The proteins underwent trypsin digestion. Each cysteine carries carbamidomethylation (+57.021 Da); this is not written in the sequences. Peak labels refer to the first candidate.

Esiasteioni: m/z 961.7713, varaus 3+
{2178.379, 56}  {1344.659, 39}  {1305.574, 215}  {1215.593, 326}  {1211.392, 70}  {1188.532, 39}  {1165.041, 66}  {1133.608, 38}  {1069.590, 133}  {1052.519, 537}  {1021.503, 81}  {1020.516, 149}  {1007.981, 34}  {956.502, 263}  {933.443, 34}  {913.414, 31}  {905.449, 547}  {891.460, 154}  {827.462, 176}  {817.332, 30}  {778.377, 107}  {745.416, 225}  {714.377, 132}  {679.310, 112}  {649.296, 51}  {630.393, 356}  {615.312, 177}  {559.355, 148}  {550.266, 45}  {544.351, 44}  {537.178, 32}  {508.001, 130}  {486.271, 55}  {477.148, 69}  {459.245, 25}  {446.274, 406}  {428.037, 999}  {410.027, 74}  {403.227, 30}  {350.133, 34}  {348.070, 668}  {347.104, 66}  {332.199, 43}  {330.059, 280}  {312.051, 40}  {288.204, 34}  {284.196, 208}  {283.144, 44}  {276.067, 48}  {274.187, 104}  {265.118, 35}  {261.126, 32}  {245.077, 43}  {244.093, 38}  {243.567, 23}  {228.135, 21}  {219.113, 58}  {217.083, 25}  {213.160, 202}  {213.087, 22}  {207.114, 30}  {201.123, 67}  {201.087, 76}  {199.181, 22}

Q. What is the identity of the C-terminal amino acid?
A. It is arginine (R).

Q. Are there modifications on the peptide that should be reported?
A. No, none to report.

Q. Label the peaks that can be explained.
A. 288.204 (y_2 +IR), 446.274 (y_4 +GT), 559.355 (y_5 +L), 630.393 (y_6 +A), 745.416 (y_7 +D), 905.449 (y_8 +C), 1052.519 (y_9 +F), 1215.593 (y_10 +Y), 213.160 (b_2 +LV), 284.196 (b_3 +A), 544.351 (b_5 +LF), 933.443 (b_9), 1305.574 (b_12 +QED), 332.199 (ALF internal), 347.104 (CDA internal), 350.133 (DYA internal)

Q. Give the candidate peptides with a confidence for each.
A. LVALFGCGDQEDYAEYFCDALGTIR
Match confidence: 99%

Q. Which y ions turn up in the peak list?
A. y2, y4, y5, y6, y7, y8, y9 and y10.

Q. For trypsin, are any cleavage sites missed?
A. No missed cleavages.

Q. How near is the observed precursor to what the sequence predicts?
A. Taking 961.7703 as the calculated m/z, the error equals +1.0 ppm.

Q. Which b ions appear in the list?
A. b2, b3, b5, b9 and b12.